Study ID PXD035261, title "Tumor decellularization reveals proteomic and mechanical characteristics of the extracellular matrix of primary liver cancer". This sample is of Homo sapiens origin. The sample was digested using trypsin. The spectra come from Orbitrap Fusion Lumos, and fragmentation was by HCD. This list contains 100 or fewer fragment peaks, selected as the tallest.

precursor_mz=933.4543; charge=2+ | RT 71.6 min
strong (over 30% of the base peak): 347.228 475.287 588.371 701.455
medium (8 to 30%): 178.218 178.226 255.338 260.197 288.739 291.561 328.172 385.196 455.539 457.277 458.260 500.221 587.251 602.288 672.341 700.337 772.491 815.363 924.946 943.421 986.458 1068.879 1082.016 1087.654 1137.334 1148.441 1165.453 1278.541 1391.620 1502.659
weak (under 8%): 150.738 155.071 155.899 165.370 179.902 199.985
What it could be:
  GNRGDSIDQC(triox)ALIQSIK (confidence 90%)
Modified residues: trioxidation on C10 | Explained intensity: 75% | Source protein: Collagen alpha-3(VI) chain (COL6A3, P12111) | Protein's organism: Homo sapiens | Neutral mass: 1864.894 Da
Assigned peaks: 260.20 is y2; 328.17 is b3; 347.23 is y3; 385.20 is b4; 457.28 is y4-H2O; 458.26 is y4-NH3; 475.29 is y4; 500.22 is b5; 587.25 is b6; 588.37 is y5; 672.34 is a7; 700.34 is b7; 701.46 is y6; 772.49 is y7; 815.36 is b8; 924.95 is parent-NH3²⁺; 943.42 is b9; 1165.45 is b11; 1278.54 is b12; 1391.62 is b13; 1502.66 is b14-NH3